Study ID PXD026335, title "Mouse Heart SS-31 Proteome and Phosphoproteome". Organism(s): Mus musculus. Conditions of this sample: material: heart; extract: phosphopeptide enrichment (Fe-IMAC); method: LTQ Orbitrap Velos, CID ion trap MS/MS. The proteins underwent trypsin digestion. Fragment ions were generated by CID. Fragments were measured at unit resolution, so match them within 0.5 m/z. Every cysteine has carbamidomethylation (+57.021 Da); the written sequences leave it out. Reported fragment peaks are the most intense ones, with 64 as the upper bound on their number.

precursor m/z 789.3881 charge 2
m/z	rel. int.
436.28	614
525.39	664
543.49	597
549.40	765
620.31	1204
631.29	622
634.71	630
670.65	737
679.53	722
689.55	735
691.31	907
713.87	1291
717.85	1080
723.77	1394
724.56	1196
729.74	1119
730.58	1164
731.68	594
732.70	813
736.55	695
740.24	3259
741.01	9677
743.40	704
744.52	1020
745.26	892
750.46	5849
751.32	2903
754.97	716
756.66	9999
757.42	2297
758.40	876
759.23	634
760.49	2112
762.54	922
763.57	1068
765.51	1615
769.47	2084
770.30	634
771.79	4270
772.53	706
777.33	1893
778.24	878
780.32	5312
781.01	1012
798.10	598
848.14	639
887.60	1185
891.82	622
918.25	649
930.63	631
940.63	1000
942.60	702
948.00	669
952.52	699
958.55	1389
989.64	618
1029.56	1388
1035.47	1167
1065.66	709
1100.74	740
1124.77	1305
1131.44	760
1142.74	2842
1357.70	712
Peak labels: y4 (436.28); y5 (549.40); y6 (620.31); y7 (691.31); y10 (1035.47); b6 (543.49); b9 (887.60); b10 (958.55); b11 (1029.56); b12 (1142.74); b14 (1357.70); b6-H2O (525.39); p-H2O^2 (780.32)
Hits: {"ASLGTLSQEAALNTSD": 0.99}
Share of listed intensity explained: 19%
Cleavages seen: 6 of 15
From protein: Acetyl-CoA carboxylase 2 (Acacb, E9Q4Z2)
Protein positions: 184-199
Protein's organism: Mus musculus
Neutral mass: 1576.762 Da